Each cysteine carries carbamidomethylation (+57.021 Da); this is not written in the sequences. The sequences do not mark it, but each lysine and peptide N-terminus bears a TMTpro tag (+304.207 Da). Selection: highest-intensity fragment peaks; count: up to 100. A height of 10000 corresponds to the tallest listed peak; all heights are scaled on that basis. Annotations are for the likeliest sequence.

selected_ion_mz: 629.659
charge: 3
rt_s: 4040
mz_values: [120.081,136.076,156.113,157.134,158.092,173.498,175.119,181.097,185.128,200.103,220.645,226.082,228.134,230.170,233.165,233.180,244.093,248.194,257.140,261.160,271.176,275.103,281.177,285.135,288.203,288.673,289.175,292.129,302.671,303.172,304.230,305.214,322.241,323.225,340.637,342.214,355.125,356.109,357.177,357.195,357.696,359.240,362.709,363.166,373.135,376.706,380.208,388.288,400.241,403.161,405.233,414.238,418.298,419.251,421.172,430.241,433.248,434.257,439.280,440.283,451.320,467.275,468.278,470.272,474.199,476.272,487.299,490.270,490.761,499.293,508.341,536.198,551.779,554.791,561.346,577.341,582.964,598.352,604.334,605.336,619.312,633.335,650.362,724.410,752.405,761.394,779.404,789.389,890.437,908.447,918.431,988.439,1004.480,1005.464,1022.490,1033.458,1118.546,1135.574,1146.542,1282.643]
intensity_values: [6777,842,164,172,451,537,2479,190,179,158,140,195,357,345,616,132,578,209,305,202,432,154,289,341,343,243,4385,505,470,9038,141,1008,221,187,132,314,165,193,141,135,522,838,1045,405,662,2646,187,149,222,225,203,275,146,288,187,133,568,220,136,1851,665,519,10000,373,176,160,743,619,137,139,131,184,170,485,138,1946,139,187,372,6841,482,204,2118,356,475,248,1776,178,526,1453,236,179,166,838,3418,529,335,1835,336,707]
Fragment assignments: 120.081 [Imm-F]; 136.076 [Imm-Y]; 157.134 [internal-AL-28]; 158.092 [y1-17]; 175.119 [y1]; 185.128 [internal-AL]; 200.103 [internal-QA]; 226.082 [internal-NE-18]; 228.134 [internal-LN]; 233.165 [internal-FL-28]; 244.093 [internal-NE]; 257.140 [internal-HF-28]; 261.160 [internal-FL]; 271.176 [y2-17]; 285.135 [internal-HF]; 288.203 [y2]; 292.129 [internal-YQ]; 303.172 [b2(2+)]; 305.214 [whole tag]; 342.214 [y3-17]; 355.125 [internal-NEE-18]; 357.177 [internal-LNE]; 359.240 [y3]; 363.166 [internal-YQA]; 373.135 [internal-NEE]; 376.706 [b3(2+)]; 403.161 [internal-EYQ-18]; 421.172 [internal-EYQ]; 433.248 [b4(2+)]; 440.283 [a1]; 468.278 [b1]; 470.272 [y4-17]; 487.299 [y4]; 490.270 [b5(2+)]; 536.198 [internal-NEEY]; 554.791 [b6(2+)]; 577.341 [a2]; 605.336 [b2]; 619.312 [b7(2+)]; 633.335 [y5-17]; 650.362 [y5]; 724.410 [a3]; 752.405 [b3]; 761.394 [y6-18]; 779.404 [y6]; 890.437 [y7-18]; 908.447 [y7]; 1004.480 [y8-18]; 1005.464 [y8-17]; 1022.490 [y8]; 1118.546 [y9-17]; 1135.574 [y9]; 1282.643 [y10]
Best match: YHFLNEEYQALR - very strong, 99%
Modifications: only the fixed ones; Chemical formula: C81[13C]7H128N20[15N]2O24; Monoisotopic mass: 1885.9647 Da; Matched intensity: 81%; From protein: Coiled-coil domain containing 136 (Ccdc136, D4AAR7); Location: 344-355; Organism: Rattus norvegicus; Neutral mass: 1885.955 Da; Order taken from the database: none

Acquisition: This one is from Rattus norvegicus. Sample conditions: material: whole brain. Digest: trypsin. Fragmentation was carried out by HCD, with Orbitrap Fusion as the instrument.